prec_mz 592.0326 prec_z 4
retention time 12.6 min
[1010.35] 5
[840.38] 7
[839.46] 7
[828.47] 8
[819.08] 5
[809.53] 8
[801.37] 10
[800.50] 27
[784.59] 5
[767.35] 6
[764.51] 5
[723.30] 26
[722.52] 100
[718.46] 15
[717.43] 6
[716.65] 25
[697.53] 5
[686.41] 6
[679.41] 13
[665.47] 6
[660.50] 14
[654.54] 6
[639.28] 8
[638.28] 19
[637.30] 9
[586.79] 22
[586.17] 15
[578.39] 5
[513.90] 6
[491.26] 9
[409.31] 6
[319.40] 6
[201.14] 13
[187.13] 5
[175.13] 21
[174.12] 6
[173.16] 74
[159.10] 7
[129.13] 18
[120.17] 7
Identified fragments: y1+ +R at 175.13; y4+ +NAM at 491.26; y5+ +F at 638.28; y6+ +E at 767.35; y8+ +NE at 1010.35; y12++ at 718.46; y14++ +DK at 840.38; y17+++ +GDK at 660.50; y19+++ +GE at 722.52; b2+ +SL at 201.14; a2+ at 173.16; y19-H2O+++ or y19-NH3+++ at 716.65; Imm-F at 120.17; y5+ 13C at 639.28
Plausible peptides:
1. SLGEGDKDKPAKENEEFNAMR (0.99)
Elemental formula: C98H157N29O37S
Calculated mass: 2364.1016 Da
Precursor mass error: -0.1 ppm
Intensity explained: 56%
Cleavages seen: 9 of 20
From protein: Survival of motor neuron-related-splicing factor 30 (Tdrd3, Q9VUH8)
Taxon: Drosophila melanogaster
Residues whose order the peaks leave open: S1-L2, G3-E4, G5-K7, D8-K9, P10-E13, N14-E15, N18-M20

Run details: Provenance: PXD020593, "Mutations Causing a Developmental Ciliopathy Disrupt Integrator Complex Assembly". Species in the dataset: Drosophila melanogaster and Homo sapiens. The protease used was trypsin. Analysis was carried out on Orbitrap Fusion. Fragment masses are of low resolution, good to about 0.5 m/z.